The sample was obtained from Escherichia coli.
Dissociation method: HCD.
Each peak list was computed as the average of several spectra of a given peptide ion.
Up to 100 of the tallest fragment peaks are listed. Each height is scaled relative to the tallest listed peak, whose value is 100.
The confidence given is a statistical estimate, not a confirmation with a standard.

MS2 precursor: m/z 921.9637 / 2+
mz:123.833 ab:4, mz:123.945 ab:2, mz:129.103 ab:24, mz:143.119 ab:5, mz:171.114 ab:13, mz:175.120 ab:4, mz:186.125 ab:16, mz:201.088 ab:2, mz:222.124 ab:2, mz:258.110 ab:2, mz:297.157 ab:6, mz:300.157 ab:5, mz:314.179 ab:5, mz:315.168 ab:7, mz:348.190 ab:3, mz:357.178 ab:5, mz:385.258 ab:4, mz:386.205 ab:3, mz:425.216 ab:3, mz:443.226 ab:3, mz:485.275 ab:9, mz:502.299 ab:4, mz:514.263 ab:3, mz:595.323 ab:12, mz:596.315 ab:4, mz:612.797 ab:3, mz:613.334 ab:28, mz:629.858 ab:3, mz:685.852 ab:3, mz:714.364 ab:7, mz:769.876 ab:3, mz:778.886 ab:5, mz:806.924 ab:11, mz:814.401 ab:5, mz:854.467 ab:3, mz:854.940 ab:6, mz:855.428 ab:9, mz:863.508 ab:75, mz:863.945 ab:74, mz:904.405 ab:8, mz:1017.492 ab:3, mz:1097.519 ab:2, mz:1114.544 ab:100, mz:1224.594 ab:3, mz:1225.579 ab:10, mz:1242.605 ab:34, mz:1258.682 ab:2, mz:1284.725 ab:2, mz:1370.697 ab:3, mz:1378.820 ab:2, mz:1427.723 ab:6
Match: VAEGKQPIC[Carbamidomethyl]VESC[Carbamidomethyl]PLR, strong
Elemental formula: C77H131N23O25S2 | Bond coverage: 7 of 15 | Organism: Escherichia coli
Labelled peaks:
143.119 → a2
171.114 → b2
175.120 → y1
258.110 → int. AEG
297.157 → int. EGK-H2O
300.157 → b3
314.179 → int. GKQ
315.168 → int. EGK
357.178 → b4
385.258 → y3
386.205 → int. AEGK
443.226 → int. EGKQ
485.275 → b5
595.323 → b6-H2O
613.334 → b6